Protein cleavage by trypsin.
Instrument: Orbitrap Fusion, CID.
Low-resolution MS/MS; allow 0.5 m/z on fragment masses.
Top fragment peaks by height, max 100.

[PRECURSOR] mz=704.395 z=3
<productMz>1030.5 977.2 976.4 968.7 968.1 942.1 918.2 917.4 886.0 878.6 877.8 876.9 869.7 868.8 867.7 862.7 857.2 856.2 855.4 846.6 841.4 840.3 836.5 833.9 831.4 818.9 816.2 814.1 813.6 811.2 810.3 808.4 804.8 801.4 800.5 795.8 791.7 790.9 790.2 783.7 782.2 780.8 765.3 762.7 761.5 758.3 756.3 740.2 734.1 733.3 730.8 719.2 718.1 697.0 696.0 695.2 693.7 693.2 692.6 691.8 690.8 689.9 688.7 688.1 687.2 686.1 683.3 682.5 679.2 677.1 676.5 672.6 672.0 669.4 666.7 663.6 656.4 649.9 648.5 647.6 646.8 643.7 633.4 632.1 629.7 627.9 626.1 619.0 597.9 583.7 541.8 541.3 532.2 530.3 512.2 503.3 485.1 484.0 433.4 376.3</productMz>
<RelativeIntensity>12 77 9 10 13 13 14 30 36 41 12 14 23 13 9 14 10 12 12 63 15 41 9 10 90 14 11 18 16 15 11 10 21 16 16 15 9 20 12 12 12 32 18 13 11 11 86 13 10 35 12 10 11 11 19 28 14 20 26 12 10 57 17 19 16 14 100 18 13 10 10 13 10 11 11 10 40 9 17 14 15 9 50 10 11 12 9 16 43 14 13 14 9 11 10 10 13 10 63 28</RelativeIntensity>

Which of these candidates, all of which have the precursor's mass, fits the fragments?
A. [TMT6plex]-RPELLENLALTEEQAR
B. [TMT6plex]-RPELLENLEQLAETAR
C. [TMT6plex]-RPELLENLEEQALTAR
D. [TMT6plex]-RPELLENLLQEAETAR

Choice A, [TMT6plex]-RPELLENLALTEEQAR. Counting the matched b and y ions gives 16 for A, 8 for B, 8 for C and 11 for D.

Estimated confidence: 98%
Annotation: 503.3 = y4; 597.9 = b8++; 633.4 = b9++; 689.9 = b10++; 733.3 = y6; 734.1 = y6 iso1; 846.6 = y7; 869.7 = b13++; 917.4 = y8; 918.2 = y8 iso1; 1030.5 = y9